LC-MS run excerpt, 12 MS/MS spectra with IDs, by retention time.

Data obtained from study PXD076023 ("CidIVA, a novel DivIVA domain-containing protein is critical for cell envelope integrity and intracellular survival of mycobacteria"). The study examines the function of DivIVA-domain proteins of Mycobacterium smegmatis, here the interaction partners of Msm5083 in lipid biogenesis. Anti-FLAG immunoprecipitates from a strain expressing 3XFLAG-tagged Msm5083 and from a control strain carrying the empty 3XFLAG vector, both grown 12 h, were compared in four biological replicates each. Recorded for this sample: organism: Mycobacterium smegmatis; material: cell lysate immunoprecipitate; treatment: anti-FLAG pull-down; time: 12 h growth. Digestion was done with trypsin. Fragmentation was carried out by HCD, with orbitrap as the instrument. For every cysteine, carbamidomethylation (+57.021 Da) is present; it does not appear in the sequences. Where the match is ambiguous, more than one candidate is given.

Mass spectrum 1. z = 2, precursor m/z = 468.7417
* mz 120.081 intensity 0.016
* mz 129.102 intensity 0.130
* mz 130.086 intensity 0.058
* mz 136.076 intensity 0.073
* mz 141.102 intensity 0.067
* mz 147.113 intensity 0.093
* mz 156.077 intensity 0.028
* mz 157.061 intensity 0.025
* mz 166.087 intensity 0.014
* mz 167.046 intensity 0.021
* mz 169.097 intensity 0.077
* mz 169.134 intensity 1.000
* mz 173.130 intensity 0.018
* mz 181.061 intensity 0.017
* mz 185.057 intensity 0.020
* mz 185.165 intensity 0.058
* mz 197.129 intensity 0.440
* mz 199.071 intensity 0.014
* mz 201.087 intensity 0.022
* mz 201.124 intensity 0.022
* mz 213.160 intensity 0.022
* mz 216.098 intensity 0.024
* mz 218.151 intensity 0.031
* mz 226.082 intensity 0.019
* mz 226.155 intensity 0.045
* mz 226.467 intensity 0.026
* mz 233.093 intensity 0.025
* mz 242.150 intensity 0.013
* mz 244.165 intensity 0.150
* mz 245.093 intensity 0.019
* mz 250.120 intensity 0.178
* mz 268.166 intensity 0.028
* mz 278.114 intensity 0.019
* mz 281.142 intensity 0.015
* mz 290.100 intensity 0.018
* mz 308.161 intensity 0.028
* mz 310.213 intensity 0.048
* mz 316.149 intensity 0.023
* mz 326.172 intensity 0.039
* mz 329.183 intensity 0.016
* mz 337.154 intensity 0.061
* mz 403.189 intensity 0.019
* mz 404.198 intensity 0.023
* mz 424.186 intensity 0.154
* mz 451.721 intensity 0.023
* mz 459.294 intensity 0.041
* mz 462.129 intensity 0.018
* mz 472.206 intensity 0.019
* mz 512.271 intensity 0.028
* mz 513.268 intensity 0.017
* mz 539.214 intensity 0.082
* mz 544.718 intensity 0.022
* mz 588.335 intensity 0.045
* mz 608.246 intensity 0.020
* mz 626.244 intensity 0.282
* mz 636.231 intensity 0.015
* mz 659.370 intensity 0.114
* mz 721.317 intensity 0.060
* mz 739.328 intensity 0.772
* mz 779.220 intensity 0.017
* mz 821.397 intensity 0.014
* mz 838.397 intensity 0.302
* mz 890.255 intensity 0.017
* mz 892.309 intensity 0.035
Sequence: NYAELQAK (probable, 90%)
Peaks accounted for: 250.120 (a2) | 129.102 (y1-H2O) | 659.370 (y6) | 147.113 (y1) | 136.076 (imm(Y)) | 130.086 (y1-NH3) | 588.335 (y5) | 459.294 (y4) | 218.151 (y2) | 201.124 (y2-NH3) | 278.114 (b2) | 329.183 (y3-NH3)

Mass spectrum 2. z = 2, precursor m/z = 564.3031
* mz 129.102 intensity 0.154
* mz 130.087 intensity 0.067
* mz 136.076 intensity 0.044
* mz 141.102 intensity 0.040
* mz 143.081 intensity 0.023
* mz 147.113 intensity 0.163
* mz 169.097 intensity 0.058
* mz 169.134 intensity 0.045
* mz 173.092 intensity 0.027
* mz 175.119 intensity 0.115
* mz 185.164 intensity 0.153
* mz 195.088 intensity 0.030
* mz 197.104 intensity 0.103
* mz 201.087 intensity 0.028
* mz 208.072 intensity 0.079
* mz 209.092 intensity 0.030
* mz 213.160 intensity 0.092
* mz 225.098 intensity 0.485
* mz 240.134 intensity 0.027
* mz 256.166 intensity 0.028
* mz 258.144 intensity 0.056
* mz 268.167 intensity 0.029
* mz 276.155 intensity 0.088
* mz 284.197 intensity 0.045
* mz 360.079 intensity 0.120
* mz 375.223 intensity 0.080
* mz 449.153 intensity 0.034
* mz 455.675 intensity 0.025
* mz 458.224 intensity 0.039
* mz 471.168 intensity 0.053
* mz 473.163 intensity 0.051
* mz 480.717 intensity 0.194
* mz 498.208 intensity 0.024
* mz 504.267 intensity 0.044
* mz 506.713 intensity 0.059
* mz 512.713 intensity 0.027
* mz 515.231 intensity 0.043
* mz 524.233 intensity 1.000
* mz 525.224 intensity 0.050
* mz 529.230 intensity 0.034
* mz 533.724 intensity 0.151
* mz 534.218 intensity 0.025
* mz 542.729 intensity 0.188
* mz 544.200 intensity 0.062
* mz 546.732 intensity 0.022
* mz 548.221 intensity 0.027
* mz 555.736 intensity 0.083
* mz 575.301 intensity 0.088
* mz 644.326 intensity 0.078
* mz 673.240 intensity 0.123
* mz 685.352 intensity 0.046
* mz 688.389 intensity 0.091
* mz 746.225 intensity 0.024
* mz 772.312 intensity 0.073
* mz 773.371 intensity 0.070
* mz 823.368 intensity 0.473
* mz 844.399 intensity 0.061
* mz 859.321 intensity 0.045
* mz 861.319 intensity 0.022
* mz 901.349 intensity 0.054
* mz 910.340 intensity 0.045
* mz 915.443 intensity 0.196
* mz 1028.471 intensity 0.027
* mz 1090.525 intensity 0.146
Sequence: IVAAEGAFHGR (probable, 90%)
Peaks accounted for: 915.443 (y9) | 185.164 (a2) | 175.119 (y1) | 213.160 (b2) | 644.326 (y6) | 773.371 (y7) | 844.399 (y8) | 284.197 (b3) | 458.224 (y9^2)

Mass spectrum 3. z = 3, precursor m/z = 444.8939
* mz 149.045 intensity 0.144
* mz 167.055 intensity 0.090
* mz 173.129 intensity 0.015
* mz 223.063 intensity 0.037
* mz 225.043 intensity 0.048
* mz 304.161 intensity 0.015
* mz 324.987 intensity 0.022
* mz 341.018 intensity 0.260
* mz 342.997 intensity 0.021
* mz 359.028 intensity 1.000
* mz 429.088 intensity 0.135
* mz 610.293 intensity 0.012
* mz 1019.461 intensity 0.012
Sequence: ITVDDELKDER (probable, 90%)
Peaks accounted for: 304.161 (y2) | 1019.461 (y8) | 610.293 (y10^2)

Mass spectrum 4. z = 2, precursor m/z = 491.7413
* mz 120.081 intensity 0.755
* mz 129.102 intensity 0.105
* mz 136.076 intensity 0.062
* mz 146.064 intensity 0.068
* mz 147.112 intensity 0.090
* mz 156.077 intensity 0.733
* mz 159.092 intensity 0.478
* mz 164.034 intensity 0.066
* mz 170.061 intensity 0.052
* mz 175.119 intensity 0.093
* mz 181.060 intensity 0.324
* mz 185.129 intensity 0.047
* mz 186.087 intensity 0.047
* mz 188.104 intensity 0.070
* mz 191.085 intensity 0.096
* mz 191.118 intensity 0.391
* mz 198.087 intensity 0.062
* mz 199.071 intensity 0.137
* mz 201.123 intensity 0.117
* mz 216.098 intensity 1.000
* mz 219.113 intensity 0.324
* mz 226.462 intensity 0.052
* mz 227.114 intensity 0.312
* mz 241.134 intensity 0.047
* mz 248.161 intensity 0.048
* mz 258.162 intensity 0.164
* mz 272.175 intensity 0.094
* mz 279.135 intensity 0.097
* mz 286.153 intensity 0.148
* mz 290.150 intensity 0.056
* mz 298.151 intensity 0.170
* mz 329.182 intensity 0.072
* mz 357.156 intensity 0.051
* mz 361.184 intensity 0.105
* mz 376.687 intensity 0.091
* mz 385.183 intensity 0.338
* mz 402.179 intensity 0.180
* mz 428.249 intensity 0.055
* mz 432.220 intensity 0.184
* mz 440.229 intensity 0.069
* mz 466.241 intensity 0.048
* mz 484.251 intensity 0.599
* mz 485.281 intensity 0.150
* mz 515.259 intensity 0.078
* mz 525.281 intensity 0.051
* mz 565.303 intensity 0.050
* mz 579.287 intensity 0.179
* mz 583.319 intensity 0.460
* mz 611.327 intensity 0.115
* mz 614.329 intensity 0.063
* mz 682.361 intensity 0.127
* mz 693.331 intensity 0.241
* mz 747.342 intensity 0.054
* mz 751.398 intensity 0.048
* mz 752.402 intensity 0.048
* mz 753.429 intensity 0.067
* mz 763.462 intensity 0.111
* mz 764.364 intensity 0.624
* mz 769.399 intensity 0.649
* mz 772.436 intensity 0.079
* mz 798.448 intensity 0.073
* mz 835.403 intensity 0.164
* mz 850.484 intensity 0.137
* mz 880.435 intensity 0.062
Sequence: FAANFAGER (secure, 99%)
Peaks accounted for: 120.081 (imm(F)) | 764.364 (y7) | 191.118 (a2) | 219.113 (b2) | 693.331 (y6) | 432.220 (y4) | 579.287 (y5) | 835.403 (y8) | 286.153 (y2-H2O) | 361.184 (y3) | 175.119 (y1) | 290.150 (b3) | 747.342 (y7-NH3)

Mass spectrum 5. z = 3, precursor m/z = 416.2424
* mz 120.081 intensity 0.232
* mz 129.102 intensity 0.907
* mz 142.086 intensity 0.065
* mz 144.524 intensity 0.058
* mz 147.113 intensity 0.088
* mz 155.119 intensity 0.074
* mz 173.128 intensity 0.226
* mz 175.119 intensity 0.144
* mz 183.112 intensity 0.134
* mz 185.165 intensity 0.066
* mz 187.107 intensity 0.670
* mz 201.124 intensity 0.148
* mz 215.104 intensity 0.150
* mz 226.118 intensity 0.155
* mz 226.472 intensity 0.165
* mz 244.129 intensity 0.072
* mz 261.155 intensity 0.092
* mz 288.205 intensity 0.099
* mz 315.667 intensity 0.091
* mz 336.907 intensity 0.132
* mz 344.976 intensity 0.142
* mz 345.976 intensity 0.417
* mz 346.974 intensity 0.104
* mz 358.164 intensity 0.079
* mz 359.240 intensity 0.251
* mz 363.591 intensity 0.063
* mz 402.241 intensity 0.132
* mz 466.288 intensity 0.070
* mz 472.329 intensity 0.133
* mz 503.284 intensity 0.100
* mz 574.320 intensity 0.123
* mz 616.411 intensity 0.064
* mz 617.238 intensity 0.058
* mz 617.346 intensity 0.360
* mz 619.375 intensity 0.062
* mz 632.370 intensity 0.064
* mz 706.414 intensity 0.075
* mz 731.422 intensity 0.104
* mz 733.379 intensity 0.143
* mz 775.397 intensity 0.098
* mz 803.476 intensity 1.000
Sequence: VTDKPSFIALR (secure, 99%)
Peaks accounted for: 803.476 (y7) | 359.240 (y3) | 120.081 (imm(F)) | 173.128 (a2) | 201.124 (b2) | 175.119 (y1) | 183.112 (b2-H2O) | 472.329 (y4) | 402.241 (y7^2) | 574.320 (y10^2) | 288.205 (y2) | 775.397 (b7) | 706.414 (y6) | 466.288 (y8^2)

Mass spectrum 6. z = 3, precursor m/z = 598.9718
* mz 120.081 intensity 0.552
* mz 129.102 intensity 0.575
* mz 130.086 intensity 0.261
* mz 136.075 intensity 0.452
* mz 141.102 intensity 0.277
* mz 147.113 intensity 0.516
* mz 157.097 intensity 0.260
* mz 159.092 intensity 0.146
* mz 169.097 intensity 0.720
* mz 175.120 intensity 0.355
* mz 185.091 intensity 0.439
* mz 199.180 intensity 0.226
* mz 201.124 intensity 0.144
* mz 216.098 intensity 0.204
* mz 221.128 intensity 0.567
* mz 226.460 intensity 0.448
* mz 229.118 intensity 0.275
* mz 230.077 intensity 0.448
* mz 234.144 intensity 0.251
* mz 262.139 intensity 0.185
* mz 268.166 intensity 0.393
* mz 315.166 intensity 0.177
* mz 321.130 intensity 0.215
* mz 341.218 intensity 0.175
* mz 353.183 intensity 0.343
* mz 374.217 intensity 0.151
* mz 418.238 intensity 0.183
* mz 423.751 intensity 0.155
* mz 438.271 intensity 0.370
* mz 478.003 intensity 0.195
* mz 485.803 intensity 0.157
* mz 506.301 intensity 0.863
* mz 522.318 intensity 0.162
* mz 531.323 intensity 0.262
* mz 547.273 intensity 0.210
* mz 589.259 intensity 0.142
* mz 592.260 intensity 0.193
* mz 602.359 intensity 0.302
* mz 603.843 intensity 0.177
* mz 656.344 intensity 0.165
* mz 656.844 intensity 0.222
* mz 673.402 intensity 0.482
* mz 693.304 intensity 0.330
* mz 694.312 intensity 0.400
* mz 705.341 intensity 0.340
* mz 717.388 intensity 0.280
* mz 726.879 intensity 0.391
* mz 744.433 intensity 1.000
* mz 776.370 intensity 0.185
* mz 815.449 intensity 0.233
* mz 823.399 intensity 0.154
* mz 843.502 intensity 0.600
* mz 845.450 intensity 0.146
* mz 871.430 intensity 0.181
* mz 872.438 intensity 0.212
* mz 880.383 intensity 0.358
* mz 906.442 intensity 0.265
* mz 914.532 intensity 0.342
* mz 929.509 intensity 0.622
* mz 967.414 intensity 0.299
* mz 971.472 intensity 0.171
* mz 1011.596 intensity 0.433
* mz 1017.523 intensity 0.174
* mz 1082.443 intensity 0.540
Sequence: GGDLGGLHAGALASAADVDK (probable, 90%)
Peaks accounted for: 129.102 (y1-H2O) | 147.113 (y1) | 230.077 (b3) | 726.879 (y16^2) | 705.341 (y7) | 906.442 (b11) | 130.086 (y1-NH3) | 872.438 (y9-NH3) | 547.273 (y5) | 262.139 (y2) | 776.370 (y8) | 1017.523 (y11)

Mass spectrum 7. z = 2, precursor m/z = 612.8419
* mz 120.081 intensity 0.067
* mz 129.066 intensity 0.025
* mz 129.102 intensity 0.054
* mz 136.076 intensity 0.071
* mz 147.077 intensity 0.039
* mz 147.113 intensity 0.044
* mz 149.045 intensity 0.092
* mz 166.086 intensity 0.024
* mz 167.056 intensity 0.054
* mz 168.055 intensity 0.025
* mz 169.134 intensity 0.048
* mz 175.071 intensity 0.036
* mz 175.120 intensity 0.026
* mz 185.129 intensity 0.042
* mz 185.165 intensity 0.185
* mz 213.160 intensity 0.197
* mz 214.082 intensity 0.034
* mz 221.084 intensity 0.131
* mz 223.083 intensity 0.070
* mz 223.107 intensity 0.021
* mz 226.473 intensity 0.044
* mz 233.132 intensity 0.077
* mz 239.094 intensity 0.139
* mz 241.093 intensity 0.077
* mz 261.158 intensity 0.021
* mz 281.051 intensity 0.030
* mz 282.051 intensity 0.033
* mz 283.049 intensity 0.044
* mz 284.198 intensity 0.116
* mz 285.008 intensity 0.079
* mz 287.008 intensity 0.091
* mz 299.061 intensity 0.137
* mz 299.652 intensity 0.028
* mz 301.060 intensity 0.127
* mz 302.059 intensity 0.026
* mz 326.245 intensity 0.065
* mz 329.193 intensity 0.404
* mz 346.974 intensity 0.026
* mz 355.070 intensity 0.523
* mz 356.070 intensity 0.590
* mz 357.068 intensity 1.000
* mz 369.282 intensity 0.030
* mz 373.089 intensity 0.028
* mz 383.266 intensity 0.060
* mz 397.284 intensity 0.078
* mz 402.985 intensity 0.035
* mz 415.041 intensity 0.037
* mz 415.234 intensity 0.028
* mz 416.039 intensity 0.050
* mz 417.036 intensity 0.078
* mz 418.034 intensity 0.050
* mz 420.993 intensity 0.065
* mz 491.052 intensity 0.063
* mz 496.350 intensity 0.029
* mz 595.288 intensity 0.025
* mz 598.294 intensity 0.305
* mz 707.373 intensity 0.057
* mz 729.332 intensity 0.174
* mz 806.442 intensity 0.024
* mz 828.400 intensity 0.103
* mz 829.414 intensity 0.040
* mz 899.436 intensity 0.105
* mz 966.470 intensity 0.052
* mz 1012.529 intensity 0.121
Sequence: IVLAVMPGDPGR (secure, 99%)
Peaks accounted for: 329.193 (y3) | 598.294 (y6) | 213.160 (b2) | 185.165 (a2) | 729.332 (y7) | 1012.529 (y10) | 284.198 (int(VLA)) | 899.436 (y9) | 828.400 (y8) | 397.284 (b4) | 326.245 (b3) | 383.266 (int(VLAV)) | 496.350 (b5) | 299.652 (y6^2) | 415.234 (int(LAVM)) | 175.120 (y1)

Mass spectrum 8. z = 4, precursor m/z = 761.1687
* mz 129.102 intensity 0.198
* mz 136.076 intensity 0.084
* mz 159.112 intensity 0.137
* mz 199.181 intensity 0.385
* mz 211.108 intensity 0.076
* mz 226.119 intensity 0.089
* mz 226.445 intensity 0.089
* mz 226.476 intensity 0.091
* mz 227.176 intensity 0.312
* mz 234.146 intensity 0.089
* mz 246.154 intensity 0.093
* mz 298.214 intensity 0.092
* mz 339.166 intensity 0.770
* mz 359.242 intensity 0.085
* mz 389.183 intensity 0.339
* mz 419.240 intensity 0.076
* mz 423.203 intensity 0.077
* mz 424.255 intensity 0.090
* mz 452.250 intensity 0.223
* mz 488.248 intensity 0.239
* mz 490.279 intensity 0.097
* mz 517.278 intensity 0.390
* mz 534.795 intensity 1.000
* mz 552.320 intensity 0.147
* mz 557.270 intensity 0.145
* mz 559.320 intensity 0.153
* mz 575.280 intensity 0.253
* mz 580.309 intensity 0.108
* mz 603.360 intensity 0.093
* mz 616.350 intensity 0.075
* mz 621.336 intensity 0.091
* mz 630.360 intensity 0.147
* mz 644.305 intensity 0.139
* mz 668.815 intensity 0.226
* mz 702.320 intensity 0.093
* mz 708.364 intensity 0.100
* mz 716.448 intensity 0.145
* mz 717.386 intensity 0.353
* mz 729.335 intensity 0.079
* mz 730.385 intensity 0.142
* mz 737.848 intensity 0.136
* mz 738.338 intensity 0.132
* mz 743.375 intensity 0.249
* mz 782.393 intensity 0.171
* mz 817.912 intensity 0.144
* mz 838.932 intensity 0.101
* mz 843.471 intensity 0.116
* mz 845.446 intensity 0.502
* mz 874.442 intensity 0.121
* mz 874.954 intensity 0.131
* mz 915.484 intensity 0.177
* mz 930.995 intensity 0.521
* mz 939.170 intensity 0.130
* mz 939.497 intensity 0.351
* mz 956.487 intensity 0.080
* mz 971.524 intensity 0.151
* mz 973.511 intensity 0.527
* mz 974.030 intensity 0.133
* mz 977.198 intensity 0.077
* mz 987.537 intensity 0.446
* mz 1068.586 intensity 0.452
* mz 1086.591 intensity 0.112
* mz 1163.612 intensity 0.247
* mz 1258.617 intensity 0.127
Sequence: ILAPAHLPQEQSQRPGHIPGAINVPWSK (probable, 90%)
Peaks accounted for: 534.795 (y10^2) | 930.995 (b17^2) | 1068.586 (y10) | 987.537 (b18^2) | 517.278 (y4) | 199.181 (a2) | 939.497 (y26^3 M+1) | 227.176 (b2) | 1163.612 (y21^2) | 129.102 (y1-H2O) | 915.484 (y25^3) | 971.524 (y9) | 716.448 (b7) | 730.385 (y6) | 939.170 (y26^3) | 843.471 (y7) | 603.360 (b6) | 298.214 (b3) | 424.255 (int(INVP)) | 234.146 (y2) | 226.119 (int(PGA)) | 419.240 (int(PAHL)) | 616.350 (y5)

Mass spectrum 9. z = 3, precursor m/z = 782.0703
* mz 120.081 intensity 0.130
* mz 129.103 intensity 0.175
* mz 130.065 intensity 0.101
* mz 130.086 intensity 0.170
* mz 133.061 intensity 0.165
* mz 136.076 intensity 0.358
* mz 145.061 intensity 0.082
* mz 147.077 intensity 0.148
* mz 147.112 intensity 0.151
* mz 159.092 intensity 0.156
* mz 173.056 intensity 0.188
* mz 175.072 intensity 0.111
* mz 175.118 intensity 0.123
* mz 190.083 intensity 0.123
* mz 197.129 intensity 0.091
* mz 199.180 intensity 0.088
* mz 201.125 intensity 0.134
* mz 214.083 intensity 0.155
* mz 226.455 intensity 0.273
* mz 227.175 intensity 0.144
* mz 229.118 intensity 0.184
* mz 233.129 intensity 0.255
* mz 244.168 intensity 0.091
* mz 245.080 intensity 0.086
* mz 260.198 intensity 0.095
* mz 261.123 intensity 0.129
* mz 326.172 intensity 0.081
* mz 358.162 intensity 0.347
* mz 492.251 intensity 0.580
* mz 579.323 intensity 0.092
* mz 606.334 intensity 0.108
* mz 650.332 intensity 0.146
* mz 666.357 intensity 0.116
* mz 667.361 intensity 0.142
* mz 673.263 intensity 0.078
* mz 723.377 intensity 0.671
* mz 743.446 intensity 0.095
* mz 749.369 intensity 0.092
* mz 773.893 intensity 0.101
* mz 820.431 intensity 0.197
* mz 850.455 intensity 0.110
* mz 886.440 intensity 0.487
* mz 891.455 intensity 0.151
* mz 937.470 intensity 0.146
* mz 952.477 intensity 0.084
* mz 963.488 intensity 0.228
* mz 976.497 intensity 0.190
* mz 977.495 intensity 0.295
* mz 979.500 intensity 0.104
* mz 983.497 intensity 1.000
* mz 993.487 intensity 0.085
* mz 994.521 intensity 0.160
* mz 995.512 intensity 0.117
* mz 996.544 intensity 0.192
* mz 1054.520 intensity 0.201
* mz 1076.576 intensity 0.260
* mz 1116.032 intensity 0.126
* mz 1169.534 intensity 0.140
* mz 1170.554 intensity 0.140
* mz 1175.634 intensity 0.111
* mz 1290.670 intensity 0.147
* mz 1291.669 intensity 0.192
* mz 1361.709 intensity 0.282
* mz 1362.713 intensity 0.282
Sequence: LDELGIAHGGIVDAPYGSGLSFR (secure, 99%)
Peaks accounted for: 983.497 (y9) | 723.377 (y7) | 492.251 (y9^2) | 886.440 (y8) | 136.076 (imm(Y)) | 358.162 (b3) | 1362.713 (b14 M+1) | 1361.709 (b14) | 1076.576 (b11) | 233.129 (int(PY-CO)) | 963.488 (b10) | 1054.520 (y10) | 1291.669 (b13 M+1) | 229.118 (b2) | 1290.670 (b13) | 937.470 (y19^2) | 201.125 (a2) | 120.081 (imm(F)) | 261.123 (int(PY)) | 175.118 (y1) | 666.357 (y6) | 1175.634 (b12) | 579.323 (y5) | 145.061 (int(GS))

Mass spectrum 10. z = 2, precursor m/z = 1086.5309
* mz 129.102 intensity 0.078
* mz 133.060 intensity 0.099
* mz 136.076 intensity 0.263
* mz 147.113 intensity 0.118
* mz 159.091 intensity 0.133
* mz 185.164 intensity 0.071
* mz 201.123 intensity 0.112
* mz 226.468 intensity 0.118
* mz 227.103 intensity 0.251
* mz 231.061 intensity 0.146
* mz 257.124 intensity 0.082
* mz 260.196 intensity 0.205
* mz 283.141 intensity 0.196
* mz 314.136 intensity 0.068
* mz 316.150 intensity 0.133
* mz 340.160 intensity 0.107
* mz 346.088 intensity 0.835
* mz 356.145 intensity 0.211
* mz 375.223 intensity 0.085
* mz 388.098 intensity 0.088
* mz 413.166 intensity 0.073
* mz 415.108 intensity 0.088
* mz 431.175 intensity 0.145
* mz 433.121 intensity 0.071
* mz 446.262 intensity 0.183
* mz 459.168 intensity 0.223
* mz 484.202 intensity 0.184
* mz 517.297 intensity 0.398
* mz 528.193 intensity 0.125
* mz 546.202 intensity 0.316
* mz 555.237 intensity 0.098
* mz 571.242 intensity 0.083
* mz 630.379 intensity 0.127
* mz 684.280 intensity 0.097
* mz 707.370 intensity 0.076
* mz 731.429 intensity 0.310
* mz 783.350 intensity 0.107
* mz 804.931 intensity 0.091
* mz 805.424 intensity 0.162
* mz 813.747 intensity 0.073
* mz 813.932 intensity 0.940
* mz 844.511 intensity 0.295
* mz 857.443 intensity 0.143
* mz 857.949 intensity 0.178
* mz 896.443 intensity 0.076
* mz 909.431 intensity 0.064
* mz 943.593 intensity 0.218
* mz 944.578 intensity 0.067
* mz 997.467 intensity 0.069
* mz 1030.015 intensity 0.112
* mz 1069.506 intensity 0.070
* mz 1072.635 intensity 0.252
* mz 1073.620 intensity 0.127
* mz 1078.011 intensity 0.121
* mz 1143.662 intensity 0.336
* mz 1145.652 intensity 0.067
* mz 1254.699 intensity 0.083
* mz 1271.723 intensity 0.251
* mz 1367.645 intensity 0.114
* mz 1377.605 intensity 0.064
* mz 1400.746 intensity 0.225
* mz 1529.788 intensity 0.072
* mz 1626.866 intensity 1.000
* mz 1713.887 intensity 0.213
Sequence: DDDLSPEEQAEVLTLAADLK (secure, 99%)
Peaks accounted for: 1626.866 (y15) | 813.932 (y15^2) | 346.088 (b3) | 517.297 (y5) | 1143.662 (y11) | 546.202 (b5) | 731.429 (y7) | 844.511 (y8) | 1072.635 (y10) | 227.103 (int(PE)) | 1271.723 (y12) | 1400.746 (y13) | 459.168 (b4) | 943.593 (y9) | 1713.887 (y16) | 356.145 (int(PEE)) | 260.196 (y2) | 484.202 (int(PEEQ)) | 446.262 (y4) | 857.949 (y16^2 M+1) | 805.424 (y15-NH3^2) | 231.061 (b2) | 431.175 (a4) | 857.443 (y16^2) | 316.150 (int(DLS)) | 630.379 (y6) | 528.193 (b5-H2O) | 1078.011 (precursor-NH3^2) | 147.113 (y1) | 201.123 (int(LS)) | 555.237 (int(PEEQA)) | 684.280 (int(PEEQAE)) | 804.931 (y15-H2O^2) | 375.223 (y3) | 1254.699 (y12-NH3) | 129.102 (y1-H2O) | 1529.788 (y14) | 314.136 (int(SPE))

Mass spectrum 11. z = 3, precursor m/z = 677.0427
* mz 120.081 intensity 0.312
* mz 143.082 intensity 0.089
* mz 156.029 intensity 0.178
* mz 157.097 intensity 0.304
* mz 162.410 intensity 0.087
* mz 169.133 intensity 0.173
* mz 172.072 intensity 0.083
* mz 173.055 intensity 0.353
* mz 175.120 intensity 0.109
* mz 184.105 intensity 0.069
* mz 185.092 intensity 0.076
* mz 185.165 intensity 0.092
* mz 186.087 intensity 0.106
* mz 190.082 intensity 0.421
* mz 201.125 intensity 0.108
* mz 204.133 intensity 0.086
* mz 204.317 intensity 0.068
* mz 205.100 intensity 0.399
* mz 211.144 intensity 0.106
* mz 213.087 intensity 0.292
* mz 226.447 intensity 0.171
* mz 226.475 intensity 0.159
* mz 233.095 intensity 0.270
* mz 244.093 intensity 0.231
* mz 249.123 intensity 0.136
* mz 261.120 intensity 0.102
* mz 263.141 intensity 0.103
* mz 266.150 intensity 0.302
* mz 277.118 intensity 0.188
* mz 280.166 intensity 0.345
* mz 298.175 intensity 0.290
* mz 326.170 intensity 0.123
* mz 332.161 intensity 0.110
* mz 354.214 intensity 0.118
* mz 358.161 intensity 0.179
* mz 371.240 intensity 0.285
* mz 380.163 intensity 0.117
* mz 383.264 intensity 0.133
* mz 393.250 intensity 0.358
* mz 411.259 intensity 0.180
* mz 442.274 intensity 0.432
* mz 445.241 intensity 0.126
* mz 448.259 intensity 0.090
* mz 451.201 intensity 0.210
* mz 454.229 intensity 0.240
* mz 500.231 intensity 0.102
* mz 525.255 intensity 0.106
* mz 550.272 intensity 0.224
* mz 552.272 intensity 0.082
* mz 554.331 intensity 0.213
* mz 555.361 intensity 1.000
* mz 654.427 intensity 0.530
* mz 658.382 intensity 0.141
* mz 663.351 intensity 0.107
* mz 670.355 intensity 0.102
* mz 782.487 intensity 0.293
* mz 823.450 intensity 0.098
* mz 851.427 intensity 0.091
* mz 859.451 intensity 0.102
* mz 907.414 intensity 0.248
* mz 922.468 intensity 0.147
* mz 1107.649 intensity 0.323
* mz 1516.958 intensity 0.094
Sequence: FEVGFASLAPDLQVLAPVR (secure, 99%)
Peaks accounted for: 555.361 (y5) | 654.427 (y6) | 442.274 (y4) | 1107.649 (y10) | 120.081 (imm(F)) | 782.487 (y7) | 371.240 (y3) | 454.229 (int(PDLQ)) | 554.331 (y10^2) | 277.118 (b2) | 922.468 (b9) | 249.123 (a2) | 326.170 (int(PDL)) | 354.214 (y3-NH3) | 175.120 (y1) | 851.427 (b8)

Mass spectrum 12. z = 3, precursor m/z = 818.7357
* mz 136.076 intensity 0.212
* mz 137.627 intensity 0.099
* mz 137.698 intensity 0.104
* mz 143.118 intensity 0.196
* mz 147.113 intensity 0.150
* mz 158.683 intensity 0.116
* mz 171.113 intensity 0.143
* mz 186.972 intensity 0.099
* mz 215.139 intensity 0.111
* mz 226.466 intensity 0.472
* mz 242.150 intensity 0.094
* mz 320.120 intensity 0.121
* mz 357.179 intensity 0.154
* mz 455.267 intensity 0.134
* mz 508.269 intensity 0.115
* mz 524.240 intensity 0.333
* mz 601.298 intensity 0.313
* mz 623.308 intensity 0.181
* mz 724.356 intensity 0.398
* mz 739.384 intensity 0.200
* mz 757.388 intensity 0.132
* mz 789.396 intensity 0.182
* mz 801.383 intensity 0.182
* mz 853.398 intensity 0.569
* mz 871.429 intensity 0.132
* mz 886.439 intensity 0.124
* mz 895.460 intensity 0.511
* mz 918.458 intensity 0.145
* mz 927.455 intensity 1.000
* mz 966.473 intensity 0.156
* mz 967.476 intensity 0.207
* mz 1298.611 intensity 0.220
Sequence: GLLDAMPPFITGGSMIETVTM(+15.99)EK (probable, 90%)
Peaks accounted for: 927.455 (y17^2) | 853.398 (y7) | 895.460 (y17-CH4SO^2) | 724.356 (y6) | 524.240 (y4) | 601.298 (b6) | 143.118 (a2) | 789.396 (y7-CH4SO) | 623.308 (y5) | 147.113 (y1) | 918.458 (y17-H2O^2) | 171.113 (b2) | 455.267 (int(PPFI)) | 215.139 (int(IT))